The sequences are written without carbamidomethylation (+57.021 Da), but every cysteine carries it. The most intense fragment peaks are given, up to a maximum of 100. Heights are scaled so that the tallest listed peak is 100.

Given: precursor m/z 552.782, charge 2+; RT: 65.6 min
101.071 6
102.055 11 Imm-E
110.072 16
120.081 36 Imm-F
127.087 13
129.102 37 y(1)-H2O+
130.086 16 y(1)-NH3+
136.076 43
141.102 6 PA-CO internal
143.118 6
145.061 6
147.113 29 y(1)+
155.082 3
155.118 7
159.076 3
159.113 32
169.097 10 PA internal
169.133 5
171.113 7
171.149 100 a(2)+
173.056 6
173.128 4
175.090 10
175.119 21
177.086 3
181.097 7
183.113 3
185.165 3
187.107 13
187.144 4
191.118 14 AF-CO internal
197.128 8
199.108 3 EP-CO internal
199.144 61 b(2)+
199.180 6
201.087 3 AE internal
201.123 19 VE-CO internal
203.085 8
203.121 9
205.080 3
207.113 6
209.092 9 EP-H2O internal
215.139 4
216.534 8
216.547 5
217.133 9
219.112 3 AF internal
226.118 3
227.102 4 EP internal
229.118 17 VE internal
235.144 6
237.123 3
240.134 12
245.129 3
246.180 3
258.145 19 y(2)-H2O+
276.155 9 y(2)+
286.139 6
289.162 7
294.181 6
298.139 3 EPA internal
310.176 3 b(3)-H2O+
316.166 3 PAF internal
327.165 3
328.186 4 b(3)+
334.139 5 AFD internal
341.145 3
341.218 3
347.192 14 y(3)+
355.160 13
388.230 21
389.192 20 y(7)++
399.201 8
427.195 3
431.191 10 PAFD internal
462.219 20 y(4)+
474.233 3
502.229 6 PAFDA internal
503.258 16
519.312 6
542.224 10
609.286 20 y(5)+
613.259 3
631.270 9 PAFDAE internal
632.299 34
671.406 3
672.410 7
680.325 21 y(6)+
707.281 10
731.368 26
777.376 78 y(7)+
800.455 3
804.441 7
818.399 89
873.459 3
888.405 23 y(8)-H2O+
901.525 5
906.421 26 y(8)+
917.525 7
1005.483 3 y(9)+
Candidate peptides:
1. VVEPAFDAEK	99%
Mods: none | Chemical formula: C50H77N11O17 | Calculated mass: 1103.5499 Da | Bond coverage: 9 of 9 | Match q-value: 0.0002

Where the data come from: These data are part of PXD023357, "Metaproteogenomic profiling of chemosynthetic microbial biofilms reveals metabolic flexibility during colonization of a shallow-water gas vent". Sample details: organism: microbial mat metagenome (Epsilon- and Gammaproteobacteria); material: filamentous microbial biofilm; setting: shallow-water marine gas vent, about 3 m depth; extract: total protein, Laemmli buffer and urea, in-gel trypsin digest; method: label-free nanoLC-MS/MS, C18, Q Exactive HF, data-dependent acquisition. The peptides come from proteins digested with trypsin.